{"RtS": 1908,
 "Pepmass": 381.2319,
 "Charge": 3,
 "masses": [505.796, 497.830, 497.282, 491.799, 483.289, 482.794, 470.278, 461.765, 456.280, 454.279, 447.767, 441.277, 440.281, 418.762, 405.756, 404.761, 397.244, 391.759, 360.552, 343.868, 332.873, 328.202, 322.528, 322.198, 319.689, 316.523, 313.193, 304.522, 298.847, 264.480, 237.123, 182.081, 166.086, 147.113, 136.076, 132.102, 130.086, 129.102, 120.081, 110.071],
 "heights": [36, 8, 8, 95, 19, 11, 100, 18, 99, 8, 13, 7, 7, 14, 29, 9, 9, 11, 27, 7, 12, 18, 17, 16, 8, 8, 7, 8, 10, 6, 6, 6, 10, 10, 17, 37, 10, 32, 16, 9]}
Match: RQKRLQEAL (more likely than not) or QRRKQLEAL (less likely)
The fragments do not clearly separate these candidates.
Annotation for the first candidate:
y1	132.102
b6-NH3 2+	397.244
b6 2+	405.756
b7-NH3 2+	461.765
b7 2+	470.278
b8-NH3 2+	497.282
b8 2+	505.796

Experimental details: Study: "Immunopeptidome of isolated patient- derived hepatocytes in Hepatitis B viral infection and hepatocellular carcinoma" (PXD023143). Sample: Homo sapiens. Protease digestion: not performed. Instrument: Orbitrap Fusion Lumos; fragmentation: HCD.